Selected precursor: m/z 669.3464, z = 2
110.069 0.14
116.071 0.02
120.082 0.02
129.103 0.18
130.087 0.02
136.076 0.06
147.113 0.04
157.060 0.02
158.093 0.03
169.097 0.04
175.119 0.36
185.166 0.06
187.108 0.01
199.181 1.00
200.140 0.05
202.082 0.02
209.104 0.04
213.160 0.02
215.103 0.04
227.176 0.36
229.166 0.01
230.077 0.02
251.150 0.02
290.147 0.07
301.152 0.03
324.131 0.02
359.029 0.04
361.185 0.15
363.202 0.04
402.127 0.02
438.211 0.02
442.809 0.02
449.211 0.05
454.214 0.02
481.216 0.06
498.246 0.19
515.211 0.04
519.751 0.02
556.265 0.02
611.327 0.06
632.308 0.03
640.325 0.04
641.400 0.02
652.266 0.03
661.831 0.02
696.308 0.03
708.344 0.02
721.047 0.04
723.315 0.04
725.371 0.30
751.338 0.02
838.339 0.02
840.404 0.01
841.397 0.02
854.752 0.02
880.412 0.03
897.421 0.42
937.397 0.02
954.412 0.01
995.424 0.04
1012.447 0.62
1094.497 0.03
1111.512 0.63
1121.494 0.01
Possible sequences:
- LIVDGDNLHADR (confidence 99%)
Modifications: none
Calculated monoisotopic mass: 1336.6735 Da
Error: +3.5 ppm
Explained intensity: 82%
Cleavages seen: 10 of 11
Source protein: Cytosol non-specific dipeptidase (HMPREF9195_00954, A0AA87TF44)
Observed mass: 1336.678 Da
Assigned peaks:
a2 199.181
y10 1111.512
y9 1012.447
y8 897.421
b2 227.176
y1 175.119
y6 725.371
y4 498.246
y3 361.185
Imm-H 110.069
y2 290.147
y5 611.327
IV-CO internal 185.166
y4-NH3 481.216
y8 2+ 449.211
HA internal 209.104
VD internal 215.103
y9-NH3 995.424
y1-NH3 158.093
y10-NH3 1094.497
DN-CO internal 202.082
y10 2+ 556.265
LH internal 251.150
DGDN internal 402.127
HAD internal 324.131
IV internal 213.160
y6-NH3 708.344
DN internal 230.077
y7 840.404
VD-CO internal 187.108

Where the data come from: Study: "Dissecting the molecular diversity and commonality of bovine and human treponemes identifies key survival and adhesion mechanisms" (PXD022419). Conditions of this sample: organism: Treponema sp. T19; material: cell pellet. Peptides were generated by digestion with trypsin. The experiment used Q Exactive as its mass spectrometer.